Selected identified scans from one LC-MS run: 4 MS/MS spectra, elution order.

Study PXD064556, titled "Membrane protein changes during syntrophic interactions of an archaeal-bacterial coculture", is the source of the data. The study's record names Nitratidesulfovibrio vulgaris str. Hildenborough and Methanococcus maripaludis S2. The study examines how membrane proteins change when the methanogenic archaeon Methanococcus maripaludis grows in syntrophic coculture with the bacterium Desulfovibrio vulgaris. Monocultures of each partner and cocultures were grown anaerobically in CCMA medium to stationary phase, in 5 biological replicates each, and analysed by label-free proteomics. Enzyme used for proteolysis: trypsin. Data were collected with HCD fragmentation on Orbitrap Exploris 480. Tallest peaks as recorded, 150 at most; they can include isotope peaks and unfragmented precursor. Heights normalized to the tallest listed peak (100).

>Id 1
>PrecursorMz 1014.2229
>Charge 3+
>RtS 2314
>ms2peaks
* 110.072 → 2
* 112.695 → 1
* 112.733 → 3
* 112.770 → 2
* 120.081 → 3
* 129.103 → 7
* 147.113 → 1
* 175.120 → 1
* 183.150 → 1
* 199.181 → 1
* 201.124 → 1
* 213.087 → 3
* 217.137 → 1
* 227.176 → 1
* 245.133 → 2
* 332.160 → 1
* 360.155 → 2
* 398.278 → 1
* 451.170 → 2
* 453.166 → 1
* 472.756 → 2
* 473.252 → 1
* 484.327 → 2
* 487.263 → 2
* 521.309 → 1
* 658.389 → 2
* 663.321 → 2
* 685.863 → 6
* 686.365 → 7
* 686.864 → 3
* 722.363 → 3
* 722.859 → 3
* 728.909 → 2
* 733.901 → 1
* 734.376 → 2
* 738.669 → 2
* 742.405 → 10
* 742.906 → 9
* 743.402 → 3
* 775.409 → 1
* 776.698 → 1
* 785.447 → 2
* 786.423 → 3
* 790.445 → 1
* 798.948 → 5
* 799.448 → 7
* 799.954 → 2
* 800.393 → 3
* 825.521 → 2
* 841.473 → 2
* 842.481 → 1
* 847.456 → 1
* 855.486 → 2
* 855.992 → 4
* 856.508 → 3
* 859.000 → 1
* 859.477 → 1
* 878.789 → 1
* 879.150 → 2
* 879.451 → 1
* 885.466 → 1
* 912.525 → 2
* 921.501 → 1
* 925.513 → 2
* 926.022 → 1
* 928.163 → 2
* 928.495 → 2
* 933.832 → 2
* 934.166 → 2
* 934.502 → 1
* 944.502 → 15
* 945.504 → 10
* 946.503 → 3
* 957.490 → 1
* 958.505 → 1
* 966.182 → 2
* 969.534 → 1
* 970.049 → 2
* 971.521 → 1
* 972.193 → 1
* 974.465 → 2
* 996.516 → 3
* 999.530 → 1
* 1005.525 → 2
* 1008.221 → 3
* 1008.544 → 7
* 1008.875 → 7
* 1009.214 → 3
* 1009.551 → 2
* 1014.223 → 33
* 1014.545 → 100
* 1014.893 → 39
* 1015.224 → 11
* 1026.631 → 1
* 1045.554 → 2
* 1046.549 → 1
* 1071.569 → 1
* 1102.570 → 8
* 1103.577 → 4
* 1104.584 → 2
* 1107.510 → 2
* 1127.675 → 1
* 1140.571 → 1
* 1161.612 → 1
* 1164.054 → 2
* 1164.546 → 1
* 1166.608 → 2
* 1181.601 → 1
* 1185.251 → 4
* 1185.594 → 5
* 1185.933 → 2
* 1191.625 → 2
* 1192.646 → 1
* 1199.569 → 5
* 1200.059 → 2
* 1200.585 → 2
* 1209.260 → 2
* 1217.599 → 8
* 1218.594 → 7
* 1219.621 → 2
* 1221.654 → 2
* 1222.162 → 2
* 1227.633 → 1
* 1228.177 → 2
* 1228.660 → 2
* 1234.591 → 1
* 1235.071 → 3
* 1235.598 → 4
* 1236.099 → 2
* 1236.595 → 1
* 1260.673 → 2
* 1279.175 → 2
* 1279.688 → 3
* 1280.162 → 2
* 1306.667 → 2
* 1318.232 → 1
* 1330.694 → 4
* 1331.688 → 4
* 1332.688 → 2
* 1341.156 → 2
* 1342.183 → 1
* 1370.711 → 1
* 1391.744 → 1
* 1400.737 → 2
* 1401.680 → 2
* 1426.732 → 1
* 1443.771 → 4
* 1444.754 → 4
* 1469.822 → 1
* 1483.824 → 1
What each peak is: 147.113 -> y1, 521.309 -> y4, 921.501 -> y8, 1191.625 -> y11, 1306.667 -> y12, 722.363 -> y13^2, 786.423 -> y14^2, 1221.654 -> y22^2, 1279.175 -> y23^2, 933.832 -> y25^3, 971.521 -> y26^3, 484.327 -> b4, 958.505 -> b8, 1071.569 -> b9, 1469.822 -> b13, 925.513 -> b16^2, 1161.612 -> b21^2, 1260.673 -> b23^2, 129.103 -> y1-18, 1391.744 -> y25-17^2, 859.000 -> b15-18^2, 859.477 -> b15-17^2, 1008.221 -> p-18^3, 1008.544 -> p-17^3, 1014.223 -> p^3, 110.072 -> imm H, 120.081 -> imm F, 722.859 -> y13^2 iso1, 926.022 -> b16^2 iso1, 934.166 -> y25^3 iso1, 934.502 -> y25^3 iso2, 1008.875 -> p-17^3 iso1, 1009.214 -> p-17^3 iso2, 1009.551 -> p-17^3 iso3, 1222.162 -> y22^2 iso1, 1279.688 -> y23^2 iso1
Candidate: KINKDMEVLLTAIKHDNGVSDVVNFIK 90%
Precursor error: +1.4 ppm | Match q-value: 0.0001 | From protein: ATP/GTP-binding site motif A (P-loop):HypB/UreG, nucleotide-binding:Hydrogenase accessory protein HypB (MMP1520, Q6LX33) | Neutral mass: 3039.647 Da | Order taken from the database: N3-K4, M6-V8, L10-I13, N17-V19, S20-D21, N24-I26
Probably mixed in: KAVVEKAVTEEGEIILLDGTPLAMVNSGR (3+), giving 175.120 -> y1, 398.278 -> b4, 663.321 -> y6, 825.521 -> b8, 944.502 -> y9, 1045.554 -> y10, 1102.570 -> y11, 1217.599 -> y12, 1370.711 -> b13, 1443.771 -> y14

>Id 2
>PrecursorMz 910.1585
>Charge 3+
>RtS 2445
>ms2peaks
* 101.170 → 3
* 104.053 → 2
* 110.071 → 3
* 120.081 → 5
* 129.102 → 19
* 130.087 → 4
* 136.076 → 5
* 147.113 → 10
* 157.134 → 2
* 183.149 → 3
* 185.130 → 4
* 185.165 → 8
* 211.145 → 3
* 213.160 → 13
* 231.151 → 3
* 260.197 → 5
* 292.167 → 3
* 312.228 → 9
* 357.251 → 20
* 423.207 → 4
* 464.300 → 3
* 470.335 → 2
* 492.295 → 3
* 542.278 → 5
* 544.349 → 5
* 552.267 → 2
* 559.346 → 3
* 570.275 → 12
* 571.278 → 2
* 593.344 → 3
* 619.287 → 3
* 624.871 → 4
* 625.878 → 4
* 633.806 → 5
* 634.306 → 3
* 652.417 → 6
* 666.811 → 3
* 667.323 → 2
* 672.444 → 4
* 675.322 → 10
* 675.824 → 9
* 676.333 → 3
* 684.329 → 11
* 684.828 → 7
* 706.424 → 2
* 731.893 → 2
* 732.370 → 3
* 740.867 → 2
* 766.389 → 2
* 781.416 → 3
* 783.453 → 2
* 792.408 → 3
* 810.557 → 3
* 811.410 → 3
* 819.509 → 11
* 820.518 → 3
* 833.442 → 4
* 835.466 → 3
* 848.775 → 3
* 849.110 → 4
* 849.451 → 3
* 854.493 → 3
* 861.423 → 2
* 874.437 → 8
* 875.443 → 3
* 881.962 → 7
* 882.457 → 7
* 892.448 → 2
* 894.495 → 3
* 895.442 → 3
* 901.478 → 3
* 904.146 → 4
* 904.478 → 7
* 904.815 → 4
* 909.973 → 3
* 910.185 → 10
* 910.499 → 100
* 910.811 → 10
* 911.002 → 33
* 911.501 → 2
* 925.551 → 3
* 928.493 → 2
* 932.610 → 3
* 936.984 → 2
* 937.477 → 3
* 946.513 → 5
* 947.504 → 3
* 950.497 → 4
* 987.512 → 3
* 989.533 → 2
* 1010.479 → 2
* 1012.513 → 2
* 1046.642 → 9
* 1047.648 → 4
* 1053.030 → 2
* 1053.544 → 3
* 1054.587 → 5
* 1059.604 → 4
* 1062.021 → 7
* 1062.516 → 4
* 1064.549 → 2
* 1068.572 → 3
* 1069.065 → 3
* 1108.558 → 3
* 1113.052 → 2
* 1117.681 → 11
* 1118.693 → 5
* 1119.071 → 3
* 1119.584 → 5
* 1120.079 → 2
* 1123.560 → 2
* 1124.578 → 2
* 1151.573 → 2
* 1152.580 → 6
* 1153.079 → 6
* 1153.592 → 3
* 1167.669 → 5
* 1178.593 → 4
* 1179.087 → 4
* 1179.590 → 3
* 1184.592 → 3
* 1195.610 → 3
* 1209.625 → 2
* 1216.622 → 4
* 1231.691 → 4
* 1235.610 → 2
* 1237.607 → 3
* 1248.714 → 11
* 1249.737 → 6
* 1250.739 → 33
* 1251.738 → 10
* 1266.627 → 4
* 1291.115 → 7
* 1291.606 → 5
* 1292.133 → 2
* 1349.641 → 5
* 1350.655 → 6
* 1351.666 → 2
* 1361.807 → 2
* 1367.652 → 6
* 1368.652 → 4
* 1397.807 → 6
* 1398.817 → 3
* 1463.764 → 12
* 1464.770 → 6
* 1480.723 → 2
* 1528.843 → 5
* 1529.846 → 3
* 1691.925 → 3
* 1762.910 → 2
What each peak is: 147.113 -> y1, 260.197 -> y2, 544.349 -> y5, 672.444 -> y6, 819.509 -> y7, 932.610 -> y8, 1046.642 -> y9, 1117.681 -> y10, 559.346 -> y10^2, 1248.714 -> y11, 624.871 -> y11^2, 1361.807 -> y12, 947.504 -> y17^2, 1068.572 -> y19^2, 1119.071 -> y20^2, 848.775 -> y23^3, 185.130 -> b2, 492.295 -> b5, 593.344 -> b6, 706.424 -> b7, 835.466 -> b8, 950.497 -> b9, 1064.549 -> b10, 1151.573 -> b11, 1266.627 -> b12, 633.806 -> b12^2, 1367.652 -> b13, 684.329 -> b13^2, 1480.723 -> b14, 740.867 -> b14^2, 1178.593 -> b22^2, 129.102 -> y1-18, 130.087 -> y1-17, 1231.691 -> y11-17, 1349.641 -> b13-18, 675.322 -> b13-18^2, 732.370 -> b14-17^2, 157.134 -> a2, 464.300 -> a5, 904.146 -> p-18^3, 104.053 -> imm M, 110.071 -> imm H, 120.081 -> imm F, 634.306 -> b12^2 iso1, 675.824 -> b13-18^2 iso1, 684.828 -> b13^2 iso1, 820.518 -> y7 iso1, 849.110 -> y23^3 iso1, 849.451 -> y23^3 iso2, 904.478 -> p-18^3 iso1, 904.815 -> p-18^3 iso2, 1047.648 -> y9 iso1, 1069.065 -> y19^2 iso1, 1118.693 -> y10 iso1, 1179.087 -> b22^2 iso1, 1179.590 -> b22^2 iso2, 1350.655 -> b13-18 iso1, 1351.666 -> b13-18 iso2, 1368.652 -> b13 iso1
Candidate: IAIGHTLEDNSDTIMANIFKGNIIK 99%
Precursor error: +9.9 ppm | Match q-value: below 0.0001 | From protein: tRNA(Ile)-lysidine/2-thiocytidine synthase N-terminal domain-containing protein (MMP1353, Q6LXJ7) | Neutral mass: 2727.454 Da | Order taken from the database: I1-A2, I3-H5, G21-N22

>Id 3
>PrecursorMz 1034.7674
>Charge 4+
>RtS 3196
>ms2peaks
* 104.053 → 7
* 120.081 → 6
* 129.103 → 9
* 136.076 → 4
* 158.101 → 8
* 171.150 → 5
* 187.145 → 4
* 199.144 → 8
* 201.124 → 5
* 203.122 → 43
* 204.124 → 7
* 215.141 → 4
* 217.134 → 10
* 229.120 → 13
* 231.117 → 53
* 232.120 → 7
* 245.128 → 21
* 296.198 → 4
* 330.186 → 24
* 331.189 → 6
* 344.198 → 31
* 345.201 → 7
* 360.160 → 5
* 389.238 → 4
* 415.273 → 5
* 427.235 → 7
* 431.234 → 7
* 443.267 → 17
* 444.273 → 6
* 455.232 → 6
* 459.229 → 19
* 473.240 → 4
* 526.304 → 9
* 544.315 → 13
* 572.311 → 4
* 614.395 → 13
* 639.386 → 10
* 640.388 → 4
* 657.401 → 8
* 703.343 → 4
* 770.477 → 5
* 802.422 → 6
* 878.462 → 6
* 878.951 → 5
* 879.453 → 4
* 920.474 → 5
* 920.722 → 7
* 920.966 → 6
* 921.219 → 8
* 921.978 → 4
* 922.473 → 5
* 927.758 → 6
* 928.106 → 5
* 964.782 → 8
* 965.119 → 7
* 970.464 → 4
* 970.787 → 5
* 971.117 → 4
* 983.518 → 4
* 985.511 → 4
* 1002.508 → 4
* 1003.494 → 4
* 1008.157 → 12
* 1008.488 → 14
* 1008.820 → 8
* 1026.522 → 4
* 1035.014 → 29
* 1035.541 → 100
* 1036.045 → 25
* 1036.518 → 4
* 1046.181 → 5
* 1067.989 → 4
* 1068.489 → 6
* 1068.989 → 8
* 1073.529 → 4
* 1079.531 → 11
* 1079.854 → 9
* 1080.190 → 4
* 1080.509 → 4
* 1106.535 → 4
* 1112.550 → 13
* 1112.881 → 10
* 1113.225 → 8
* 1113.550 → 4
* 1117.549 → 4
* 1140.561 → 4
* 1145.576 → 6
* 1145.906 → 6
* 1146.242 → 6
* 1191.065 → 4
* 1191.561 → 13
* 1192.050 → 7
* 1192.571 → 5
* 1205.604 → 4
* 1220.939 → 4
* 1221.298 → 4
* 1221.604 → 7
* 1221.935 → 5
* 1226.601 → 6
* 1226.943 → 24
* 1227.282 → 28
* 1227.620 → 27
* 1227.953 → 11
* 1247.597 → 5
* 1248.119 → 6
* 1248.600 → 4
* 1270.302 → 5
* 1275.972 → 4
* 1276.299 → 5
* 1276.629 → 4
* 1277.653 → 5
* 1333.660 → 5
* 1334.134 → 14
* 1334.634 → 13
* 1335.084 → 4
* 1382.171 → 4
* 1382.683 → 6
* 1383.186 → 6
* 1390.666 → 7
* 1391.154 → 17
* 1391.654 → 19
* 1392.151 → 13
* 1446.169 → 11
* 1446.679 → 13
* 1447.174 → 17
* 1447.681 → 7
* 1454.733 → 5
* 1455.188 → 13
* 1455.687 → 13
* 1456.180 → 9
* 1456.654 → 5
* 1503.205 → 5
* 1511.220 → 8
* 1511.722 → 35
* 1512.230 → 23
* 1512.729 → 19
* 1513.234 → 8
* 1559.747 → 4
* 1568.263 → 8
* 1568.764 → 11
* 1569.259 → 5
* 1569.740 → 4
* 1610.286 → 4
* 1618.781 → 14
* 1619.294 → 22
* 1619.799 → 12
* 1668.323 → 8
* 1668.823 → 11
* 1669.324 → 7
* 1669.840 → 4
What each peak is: 389.238 -> y3, 614.395 -> y5, 1067.989 -> y17^2, 1191.065 -> y19^2, 1247.597 -> y20^2, 1390.666 -> y23^2, 1511.220 -> y25^2, 1226.601 -> y31^3, 231.117 -> b2, 330.186 -> b3, 459.229 -> b4, 703.343 -> b6, 802.422 -> b7, 1446.169 -> b25^2, 203.122 -> a2, 431.234 -> a4, 344.198 -> int PFV, 443.267 -> int PFVV, 473.240 -> int VEPF, 544.315 -> int PFVVT, 657.401 -> int PFVVTI, 104.053 -> imm M, 120.081 -> imm F, 136.076 -> imm Y, 204.124 -> a2 iso1, 232.120 -> b2 iso1, 331.189 -> b3 iso1, 345.201 -> int PFV iso1, 444.273 -> int PFVV iso1, 1068.489 -> y17^2 iso1, 1068.989 -> y17^2 iso2, 1226.943 -> y31^3 iso1, 1227.282 -> y31^3 iso2, 1227.620 -> y31^3 iso3, 1446.679 -> b25^2 iso1, 1447.174 -> b25^2 iso2, 1447.681 -> b25^2 iso3
Candidate: MVVEPFVVTILQNGDIFVHDYEESEENEKMPKKEI 90%
Precursor error: +5.7 ppm | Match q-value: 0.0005 | From protein: Putative transcriptional regulatory protein MMP0086 (MMP0086, Q6M132) | Neutral mass: 4135.040 Da | Order taken from the database: M1-V2, P5-F6, V8-I10, L11-Q12, N13-D15, F17-V18, H19-E25, E26-M30, P31-K32, K33-I35

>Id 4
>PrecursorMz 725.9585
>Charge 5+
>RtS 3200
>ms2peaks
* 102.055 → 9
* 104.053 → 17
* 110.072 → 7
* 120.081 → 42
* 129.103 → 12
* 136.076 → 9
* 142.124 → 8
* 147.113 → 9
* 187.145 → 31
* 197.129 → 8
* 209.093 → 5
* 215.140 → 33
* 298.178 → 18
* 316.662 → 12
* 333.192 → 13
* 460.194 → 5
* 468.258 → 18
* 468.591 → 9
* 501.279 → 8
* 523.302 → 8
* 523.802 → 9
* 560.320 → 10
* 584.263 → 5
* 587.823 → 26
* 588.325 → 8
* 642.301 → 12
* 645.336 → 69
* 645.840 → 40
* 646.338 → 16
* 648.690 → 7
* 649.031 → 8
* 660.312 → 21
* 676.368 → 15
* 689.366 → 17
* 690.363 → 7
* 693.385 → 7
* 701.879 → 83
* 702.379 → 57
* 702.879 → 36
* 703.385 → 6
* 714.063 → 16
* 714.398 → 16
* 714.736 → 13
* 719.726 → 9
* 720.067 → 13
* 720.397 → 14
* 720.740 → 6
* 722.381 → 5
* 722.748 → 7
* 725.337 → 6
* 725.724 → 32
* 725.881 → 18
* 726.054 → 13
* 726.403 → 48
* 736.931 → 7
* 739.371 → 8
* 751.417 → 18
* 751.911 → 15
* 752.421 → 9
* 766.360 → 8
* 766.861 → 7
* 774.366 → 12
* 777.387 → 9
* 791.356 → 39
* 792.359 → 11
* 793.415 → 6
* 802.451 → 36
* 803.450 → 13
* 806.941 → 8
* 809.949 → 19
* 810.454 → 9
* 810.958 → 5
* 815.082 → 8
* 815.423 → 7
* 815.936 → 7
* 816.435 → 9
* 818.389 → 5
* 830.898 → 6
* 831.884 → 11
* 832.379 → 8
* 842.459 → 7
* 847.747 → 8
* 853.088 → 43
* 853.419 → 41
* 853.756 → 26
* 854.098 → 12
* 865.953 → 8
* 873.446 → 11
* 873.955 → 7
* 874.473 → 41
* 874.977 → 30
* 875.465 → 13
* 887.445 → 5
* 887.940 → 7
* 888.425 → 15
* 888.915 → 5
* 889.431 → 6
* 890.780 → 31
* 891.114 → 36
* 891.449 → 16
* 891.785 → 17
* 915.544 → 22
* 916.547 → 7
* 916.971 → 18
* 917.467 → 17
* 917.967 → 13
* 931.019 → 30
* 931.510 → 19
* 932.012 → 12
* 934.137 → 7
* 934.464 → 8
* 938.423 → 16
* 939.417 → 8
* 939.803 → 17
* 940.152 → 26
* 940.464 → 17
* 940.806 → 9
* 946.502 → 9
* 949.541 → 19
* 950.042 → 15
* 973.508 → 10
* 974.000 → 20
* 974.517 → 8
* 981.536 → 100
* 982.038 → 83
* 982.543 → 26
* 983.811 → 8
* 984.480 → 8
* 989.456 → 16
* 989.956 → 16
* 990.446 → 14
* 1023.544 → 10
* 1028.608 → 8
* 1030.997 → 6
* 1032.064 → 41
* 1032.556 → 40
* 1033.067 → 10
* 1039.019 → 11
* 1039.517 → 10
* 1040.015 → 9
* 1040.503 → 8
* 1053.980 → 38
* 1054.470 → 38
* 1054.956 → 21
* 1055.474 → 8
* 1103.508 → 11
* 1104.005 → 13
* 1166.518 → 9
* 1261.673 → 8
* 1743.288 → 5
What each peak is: 523.302 -> y8^2, 587.823 -> y9^2, 645.336 -> y10^2, 701.879 -> y11^2, 468.258 -> y11^3, 751.417 -> y12^2, 501.279 -> y12^3, 815.936 -> y13^2, 873.446 -> y14^2, 916.971 -> y15^2, 973.508 -> y16^2, 1039.019 -> y17^2, 853.088 -> y21^3, 890.780 -> y22^3, 939.803 -> y23^3, 209.093 -> b2-18, 460.194 -> b5-18, 660.312 -> b7-18, 791.356 -> b8-18, 938.423 -> b9-18, 766.360 -> b14-18^2, 831.884 -> b15-18^2, 888.425 -> b16-18^2, 989.456 -> b18-18^2, 1053.980 -> b19-18^2, 1103.508 -> b20-18^2, 102.055 -> a1, 104.053 -> imm M, 110.072 -> imm H, 120.081 -> imm F, 468.591 -> y11^3 iso1, 523.802 -> y8^2 iso1, 588.325 -> y9^2 iso1, 645.840 -> y10^2 iso1, 646.338 -> y10^2 iso2, 702.379 -> y11^2 iso1, 702.879 -> y11^2 iso2, 703.385 -> y11^2 iso3, 766.861 -> b14-18^2 iso1, 792.359 -> b8-18 iso1, 816.435 -> y13^2 iso1, 832.379 -> b15-18^2 iso1, 853.419 -> y21^3 iso1, 853.756 -> y21^3 iso2, 854.098 -> y21^3 iso3, 873.955 -> y14^2 iso1, 891.114 -> y22^3 iso1, 891.449 -> y22^3 iso2, 891.785 -> y22^3 iso3, 917.467 -> y15^2 iso1, 917.967 -> y15^2 iso2, 989.956 -> b18-18^2 iso1, 1039.517 -> y17^2 iso1, 1040.015 -> y17^2 iso2, 1104.005 -> b20-18^2 iso1
Candidate: EPGGHSIMFLDIDHMISDEVLDEIRKMENVR 90%
Precursor error: +5.1 ppm | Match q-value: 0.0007 | From protein: D-3-phosphoglycerate dehydrogenase (serA, Q6LWW6) | Neutral mass: 3624.756 Da | Order taken from the database: E1-M8, D11-H14, I24-R31
Probably mixed in: LTTLEM(+15.99)SLDKLILENLWK (3+), giving 147.113 -> y1, 215.140 -> b2, 333.192 -> y2, 560.320 -> y4, 689.366 -> y5, 802.451 -> y6, 1261.673 -> b11